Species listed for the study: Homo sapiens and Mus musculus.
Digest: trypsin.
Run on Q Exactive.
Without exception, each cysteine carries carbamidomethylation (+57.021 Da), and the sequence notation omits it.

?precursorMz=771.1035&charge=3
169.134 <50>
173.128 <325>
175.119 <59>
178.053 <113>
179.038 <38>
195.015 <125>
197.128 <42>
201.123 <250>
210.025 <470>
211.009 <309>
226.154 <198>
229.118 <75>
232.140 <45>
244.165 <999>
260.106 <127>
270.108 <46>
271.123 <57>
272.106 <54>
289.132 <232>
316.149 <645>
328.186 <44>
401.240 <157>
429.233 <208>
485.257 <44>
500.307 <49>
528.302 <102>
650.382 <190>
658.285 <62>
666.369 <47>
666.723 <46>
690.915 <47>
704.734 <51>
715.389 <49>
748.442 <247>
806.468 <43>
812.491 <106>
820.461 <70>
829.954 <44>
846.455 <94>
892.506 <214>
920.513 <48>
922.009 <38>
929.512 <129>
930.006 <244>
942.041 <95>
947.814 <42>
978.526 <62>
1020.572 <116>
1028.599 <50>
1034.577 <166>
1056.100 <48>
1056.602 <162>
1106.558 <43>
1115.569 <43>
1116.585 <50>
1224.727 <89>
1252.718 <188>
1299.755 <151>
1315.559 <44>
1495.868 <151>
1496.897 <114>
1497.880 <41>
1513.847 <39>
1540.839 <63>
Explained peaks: 244.165 -> y2; 1299.755 -> y11; 650.382 -> y11++; 1495.868 -> y13; 748.442 -> y13++; 812.491 -> y14++; 892.506 -> y15++; 942.041 -> y16++; 1056.100 -> y18++; 201.123 -> b2; 316.149 -> b3; 429.233 -> b4; 528.302 -> b5; 929.512 -> b16++; 1034.577 -> b18++; 226.154 -> y2-H2O; 173.128 -> a2; 401.240 -> a4; 500.307 -> a5; 169.134 -> internal PV-CO; 197.128 -> internal PV; 229.118 -> internal LD; 260.106 -> internal VC; 289.132 -> internal CK; 328.186 -> internal DIV; 485.257 -> internal VCKP; 930.006 -> b16++ iso1
Best candidate: SLDIVCKPVPFFLRGQPIPK, probability 90%
PTMs: only the fixed ones
Theoretical neutral mass: 2310.2922 Da
Error: -1.5 ppm
Intensity explained: 63%
Cleavages seen: 9 of 19
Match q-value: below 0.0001
From protein: Large ribosomal subunit protein uL15m (MRPL15, Q9P015)
Protein positions: 183-202
Protein's organism: Homo sapiens
Precursor neutral mass: 2310.289 Da